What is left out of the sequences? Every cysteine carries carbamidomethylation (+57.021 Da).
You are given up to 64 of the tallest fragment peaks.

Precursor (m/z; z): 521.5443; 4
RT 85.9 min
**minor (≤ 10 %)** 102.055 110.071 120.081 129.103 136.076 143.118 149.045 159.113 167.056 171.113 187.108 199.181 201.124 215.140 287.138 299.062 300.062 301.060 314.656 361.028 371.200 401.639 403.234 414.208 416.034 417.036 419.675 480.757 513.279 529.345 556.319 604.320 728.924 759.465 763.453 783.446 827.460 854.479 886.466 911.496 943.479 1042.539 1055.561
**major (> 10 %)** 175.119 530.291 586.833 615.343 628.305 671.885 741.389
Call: ARGEVDILGIVCQLRLDR
Certainty: very high
Modified residues: only the fixed ones | Elemental formula: C88H155N29O27S | Explained intensity: 78% | Organism: Homo sapiens
Explained peaks: 102.06 Imm-E, 143.12 internal LG-CO, 171.11 internal LG, 175.12 y1+, 314.66 b6++, 371.20 b7++, 403.23 y3+, 414.21 b4+, 480.76 y7++, 513.28 b5+, 530.29 y8++, 586.83 y9++, 615.34 y10++, 628.31 b6+, 671.89 y11++, 741.39 b7+, 783.45 y6-NH3+, 854.48 b8+, 911.50 b9+, 943.48 y7-NH3+, 1042.54 y8-NH3+

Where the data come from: This sample is of Homo sapiens origin. Experimental condition: extract: whole proteome; method: triplex SILAC (light/medium/heavy), basic reversed-phase fractionation, Q Exactive; silac mix: light DMSO, medium lenalidomide 1 uM, heavy lenalidomide 10 uM; fraction: 06. The digest was prepared with trypsin. Frag. method: HCD.